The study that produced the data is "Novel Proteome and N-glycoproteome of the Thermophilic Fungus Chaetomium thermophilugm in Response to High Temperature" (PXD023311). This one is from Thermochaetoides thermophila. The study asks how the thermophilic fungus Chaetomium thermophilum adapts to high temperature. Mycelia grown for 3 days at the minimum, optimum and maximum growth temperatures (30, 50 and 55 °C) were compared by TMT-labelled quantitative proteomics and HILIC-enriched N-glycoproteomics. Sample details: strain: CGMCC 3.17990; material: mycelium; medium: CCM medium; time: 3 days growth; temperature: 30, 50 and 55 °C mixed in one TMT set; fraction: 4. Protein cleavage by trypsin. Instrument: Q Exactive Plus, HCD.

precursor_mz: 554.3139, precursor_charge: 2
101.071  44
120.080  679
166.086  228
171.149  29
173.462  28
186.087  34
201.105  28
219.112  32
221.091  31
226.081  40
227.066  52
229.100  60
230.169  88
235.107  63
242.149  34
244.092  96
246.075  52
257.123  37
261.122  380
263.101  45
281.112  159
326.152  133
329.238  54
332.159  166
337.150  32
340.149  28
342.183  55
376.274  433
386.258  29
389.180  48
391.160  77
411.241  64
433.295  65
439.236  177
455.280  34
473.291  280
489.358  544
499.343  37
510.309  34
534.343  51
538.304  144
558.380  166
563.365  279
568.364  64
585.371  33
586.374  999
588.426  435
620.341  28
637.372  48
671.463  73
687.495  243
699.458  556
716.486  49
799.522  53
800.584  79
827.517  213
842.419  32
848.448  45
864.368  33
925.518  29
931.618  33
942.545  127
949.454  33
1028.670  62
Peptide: [TMT6plex]-VGSLLQDF
ID confidence: very high
Modified residues: a TMT 6/10/11-plex tag on the N-terminus; Calculated mass: 1106.6175 Da; Mass error: -3.8 ppm; Matched intensity: 49%; Protein match: Fructose-bisphosphate aldolase (CTHT_0050360, G0SD09); Protein positions: 324-331; Species: Chaetomium thermophilum; Observed mass: 1106.613 Da; Cleavage: one end was not made by the enzyme
Interpreted peaks: y1 = 166.086, y2 = 281.112, b1 = 329.238, b2 = 386.258, b3 = 473.291, b4 = 586.374, b5 = 699.458, b6 = 827.517, b7 = 942.545, y2-H2O = 263.101, y3-H2O = 391.160, b3-H2O = 455.280, b4-H2O = 568.364, b7-NH3 = 925.518, a4 = 558.380, a5 = 671.463, a6 = 799.522, LQ internal = 242.149, QD internal = 244.092, Imm-Q = 101.071, Imm-F = 120.080, cleaved tag = 230.169